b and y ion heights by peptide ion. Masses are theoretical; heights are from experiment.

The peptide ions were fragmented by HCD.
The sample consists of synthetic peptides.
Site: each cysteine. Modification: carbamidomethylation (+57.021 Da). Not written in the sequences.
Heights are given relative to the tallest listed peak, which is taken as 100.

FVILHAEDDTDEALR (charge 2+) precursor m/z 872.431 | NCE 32
175.119 (rel. 13.3) y1
247.144 (rel. 80.8) b2
288.203 (rel. 3.1) y2
359.240 (rel. 11.3) y3
360.228 (rel. 45.2) b3
473.312 (rel. 6.2) b4
488.283 (rel. 30.2) y4
603.310 (rel. 3.0) y5
610.371 (rel. 13.0) b5
636.279 (rel. 72.8) y11²⁺
681.408 (rel. 9.3) b6
692.821 (rel. 18.5) y12²⁺
693.315 (rel. 11.0) b12²⁺
704.357 (rel. 26.2) y6
749.363 (rel. 12.7) y13²⁺
798.897 (rel. 3.6) y14²⁺
810.451 (rel. 2.6) b7
819.384 (rel. 21.8) y7
925.478 (rel. 1.9) b8
934.411 (rel. 17.7) y8
1040.505 (rel. 2.3) b9
1063.454 (rel. 43.0) y9
1134.491 (rel. 100.0) y10
1256.579 (rel. 3.4) b11
1271.550 (rel. 74.2) y11
1384.634 (rel. 23.2) y12
1385.622 (rel. 14.3) b12
1497.718 (rel. 5.8) y13

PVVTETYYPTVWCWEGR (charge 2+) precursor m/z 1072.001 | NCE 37
175.119 (rel. 11.6) y1
197.128 (rel. 100.0) b2
232.140 (rel. 21.2) y2
296.197 (rel. 30.1) b3
361.183 (rel. 4.0) y3
397.245 (rel. 9.9) b4
526.287 (rel. 4.9) b5
547.262 (rel. 7.0) y4
627.335 (rel. 3.9) b6
707.293 (rel. 7.0) y5
790.398 (rel. 1.1) b7
893.372 (rel. 12.8) y6
992.441 (rel. 4.5) y7
1093.488 (rel. 3.8) y8
1190.541 (rel. 54.1) y9
1353.604 (rel. 19.8) y10
1516.668 (rel. 9.9) y11
1617.715 (rel. 8.6) y12
1746.758 (rel. 3.0) y13
1847.806 (rel. 3.7) y14
1946.874 (rel. 1.4) y15

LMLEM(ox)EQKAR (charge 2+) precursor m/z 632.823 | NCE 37
175.119 (rel. 42.0) y1
245.132 (rel. 100.0) b2
246.156 (rel. 23.2) y2
358.216 (rel. 10.4) b3
374.251 (rel. 21.3) y3
389.697 (rel. 14.8) y6²⁺
454.219 (rel. 15.9) y7²⁺
502.310 (rel. 32.2) y4
510.761 (rel. 21.1) y8²⁺
576.281 (rel. 14.1) y9²⁺
631.352 (rel. 33.9) y5
778.388 (rel. 29.5) y6
907.430 (rel. 35.4) y7
1020.514 (rel. 33.9) y8
1151.555 (rel. 3.4) y9

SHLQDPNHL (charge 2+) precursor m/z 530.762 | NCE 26
132.102 (rel. 0.8) y1
225.098 (rel. 100.0) b2
269.161 (rel. 18.4) y2
338.182 (rel. 36.9) b3
383.204 (rel. 3.1) y3
465.215 (rel. 39.8) b8²⁺
466.241 (rel. 10.0) b4
480.257 (rel. 58.6) y4
487.246 (rel. 21.3) y8²⁺
581.268 (rel. 64.8) b5
595.283 (rel. 16.1) y5
678.321 (rel. 1.4) b6
723.342 (rel. 27.4) y6
792.363 (rel. 23.5) b7
836.426 (rel. 75.9) y7
929.422 (rel. 1.2) b8